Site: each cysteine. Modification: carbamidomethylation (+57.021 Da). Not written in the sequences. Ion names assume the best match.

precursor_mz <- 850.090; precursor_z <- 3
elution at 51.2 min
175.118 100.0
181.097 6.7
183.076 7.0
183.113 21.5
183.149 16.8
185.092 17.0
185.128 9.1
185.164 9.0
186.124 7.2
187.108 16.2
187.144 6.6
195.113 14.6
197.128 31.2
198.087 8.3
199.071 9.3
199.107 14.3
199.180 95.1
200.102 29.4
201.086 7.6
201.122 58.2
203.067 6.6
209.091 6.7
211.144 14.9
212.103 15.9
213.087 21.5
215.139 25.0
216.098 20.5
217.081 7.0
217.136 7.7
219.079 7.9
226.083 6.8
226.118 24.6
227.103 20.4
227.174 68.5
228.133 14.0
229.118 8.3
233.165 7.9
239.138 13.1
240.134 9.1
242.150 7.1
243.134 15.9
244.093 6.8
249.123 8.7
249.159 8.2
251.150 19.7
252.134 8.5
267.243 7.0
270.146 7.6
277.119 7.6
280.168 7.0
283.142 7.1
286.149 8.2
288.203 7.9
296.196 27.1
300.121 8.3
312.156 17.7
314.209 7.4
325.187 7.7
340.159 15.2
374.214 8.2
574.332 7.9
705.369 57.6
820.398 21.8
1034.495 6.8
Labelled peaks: 175.118 [y1], 374.214 [y3], 574.332 [y5], 705.369 [y6], 820.398 [y7], 1034.495 [y9], 227.174 [b2], 286.149 [y2-NH3], 199.180 [a2], 296.196 [LIS-H2O internal], 314.209 [LIS internal]
Rank 1: LLISLSQGNRDESTN(deam)VDMSLAQR - fair, 75% / LLISLSQGN(deam)RDESTNVDMSLAQR - speculative, 5%
Same sequence; the site is what is uncertain.
Taxon: Homo sapiens

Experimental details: The sample analysed here came from Homo sapiens. Urinary exosomes isolated from human urine; proteins digested, peptides fractionated for deep proteome analysis; ubiquitin-remnant (K-GG) peptides enriched by immunoprecipitation; LC-MS/MS on Q Exactive. Recorded for this sample: material: urinary exosomes. For digestion, trypsin was used. Dissociation method: HCD.